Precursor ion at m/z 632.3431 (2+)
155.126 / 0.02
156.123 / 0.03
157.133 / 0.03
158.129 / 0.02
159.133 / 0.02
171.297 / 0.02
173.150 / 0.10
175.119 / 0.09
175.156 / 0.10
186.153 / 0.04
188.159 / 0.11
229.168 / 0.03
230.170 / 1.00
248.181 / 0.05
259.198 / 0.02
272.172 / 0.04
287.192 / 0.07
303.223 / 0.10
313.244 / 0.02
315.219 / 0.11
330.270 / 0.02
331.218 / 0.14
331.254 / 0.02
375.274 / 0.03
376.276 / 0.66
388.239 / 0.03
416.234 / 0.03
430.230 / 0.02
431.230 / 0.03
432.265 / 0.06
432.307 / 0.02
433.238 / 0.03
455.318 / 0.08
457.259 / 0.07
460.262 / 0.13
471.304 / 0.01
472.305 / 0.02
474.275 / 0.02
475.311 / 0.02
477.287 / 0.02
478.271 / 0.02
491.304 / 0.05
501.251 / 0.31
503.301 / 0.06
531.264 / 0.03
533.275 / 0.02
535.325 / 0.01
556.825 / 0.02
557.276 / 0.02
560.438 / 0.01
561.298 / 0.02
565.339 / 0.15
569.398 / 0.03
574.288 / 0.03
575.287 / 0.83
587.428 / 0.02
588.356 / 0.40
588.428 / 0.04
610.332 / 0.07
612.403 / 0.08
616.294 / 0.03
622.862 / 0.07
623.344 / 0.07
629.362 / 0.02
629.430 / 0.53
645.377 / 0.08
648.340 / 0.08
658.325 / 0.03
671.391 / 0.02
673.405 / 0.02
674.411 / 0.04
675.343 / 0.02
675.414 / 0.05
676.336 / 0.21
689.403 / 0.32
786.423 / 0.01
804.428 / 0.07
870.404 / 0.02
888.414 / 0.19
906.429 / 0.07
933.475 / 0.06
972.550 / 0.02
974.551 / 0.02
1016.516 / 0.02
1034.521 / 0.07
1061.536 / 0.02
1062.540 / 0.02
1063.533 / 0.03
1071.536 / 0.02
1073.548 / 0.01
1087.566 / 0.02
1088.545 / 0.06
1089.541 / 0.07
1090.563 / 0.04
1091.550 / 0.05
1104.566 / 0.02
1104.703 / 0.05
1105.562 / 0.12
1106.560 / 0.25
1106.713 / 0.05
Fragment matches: y1 +K(+229.16) = 376.28, y2 +D = 491.30, y3 +P = 588.36, y4 +T = 689.40, y5 +D = 804.43, y6 +E = 933.48, b1 +(+229.16)-T = 331.22, b2 +E = 460.26, b3 +D = 575.29, b4 +T = 676.34, b6 +PD = 888.41, y2-NH3 = 474.28, y4-H2O = 671.39, y5-H2O = 786.42, b3-H2O = 557.28, b4-H2O = 658.33, b6-H2O = 870.40, a1 = 303.22, a2 = 432.27, a4 = 648.34, p-H2O(2+) = 623.34, whole tag = 230.17
Top candidate: (+229.16)-TEDTPDK(+229.16)
Conf.: confident, 99%
Modifications: a TMT 6/10/11-plex tag on the N-terminus and a TMT 6/10/11-plex tag on K7; Calculated mass: 1262.6760 Da; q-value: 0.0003; From protein: Nuclear pore complex protein Nup50 (NUP50, Q9UKX7); Measured neutral mass: 1262.672 Da

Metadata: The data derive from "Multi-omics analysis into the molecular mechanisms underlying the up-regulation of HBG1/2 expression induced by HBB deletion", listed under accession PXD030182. In terms of species, the sample is from Homo sapiens. The study asks how homozygous knockout of HBB in the human erythroid progenitor cell line HUDEP2 leads to up-regulation of HBG1/2 (fetal globin). Wild-type and HBB-knockout cells (three biological replicates each) were compared by ATAC-seq, RNA-seq, TMT-labelled proteomics and TiO2-enriched phosphoproteomics. Sample details: strain: HUDEP2; material: cells; mixed conditions: wild type and HBB knockout. Proteolysis was carried out with trypsin. Run on LTQ Orbitrap, fragmented with HCD.